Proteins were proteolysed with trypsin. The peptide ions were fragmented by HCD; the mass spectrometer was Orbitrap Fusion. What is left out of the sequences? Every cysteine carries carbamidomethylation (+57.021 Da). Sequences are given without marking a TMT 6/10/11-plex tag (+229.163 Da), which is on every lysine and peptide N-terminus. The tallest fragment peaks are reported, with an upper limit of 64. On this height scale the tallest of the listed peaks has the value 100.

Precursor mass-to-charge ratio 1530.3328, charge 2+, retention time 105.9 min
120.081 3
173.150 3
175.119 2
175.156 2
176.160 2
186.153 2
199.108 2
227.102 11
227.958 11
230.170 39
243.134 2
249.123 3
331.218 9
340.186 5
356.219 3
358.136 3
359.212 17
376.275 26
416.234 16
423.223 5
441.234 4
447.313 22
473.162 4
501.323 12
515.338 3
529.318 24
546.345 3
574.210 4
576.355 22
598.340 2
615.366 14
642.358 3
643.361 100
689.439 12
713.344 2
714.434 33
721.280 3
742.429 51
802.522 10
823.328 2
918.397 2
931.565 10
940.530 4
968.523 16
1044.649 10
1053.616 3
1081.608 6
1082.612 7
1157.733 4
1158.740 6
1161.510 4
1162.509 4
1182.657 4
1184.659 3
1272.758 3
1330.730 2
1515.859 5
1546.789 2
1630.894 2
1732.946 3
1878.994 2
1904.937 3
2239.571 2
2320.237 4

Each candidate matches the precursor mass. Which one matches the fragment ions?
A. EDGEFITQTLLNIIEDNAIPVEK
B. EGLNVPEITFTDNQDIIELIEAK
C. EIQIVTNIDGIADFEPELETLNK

Option B. b and y ions with a match: 2 for A, 17 for B and 2 for C.

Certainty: confident
Identified fragments:
376.28: y1
447.31: y2
576.36: y3
689.44: y4
802.52: y5
931.57: y6
1044.65: y7
1157.73: y8
1272.76: y9
359.21: b1
416.23: b2
529.32: b3
643.36: b4
742.43: b5
968.52: b7
1081.61: b8
1182.66: b9
331.22: a1
501.32: a3
615.37: a4
714.43: a5
940.53: a7
1053.62: a8
199.11: int. PE-CO
227.10: int. PE
243.13: int. EI
249.12: int. TF
340.19: int. PEI
356.22: int. IIE
358.14: int. DNQ
441.23: int. PEIT
473.16: int. DNQD
120.08: imm F
230.17: intact tag
1082.61: b8 13C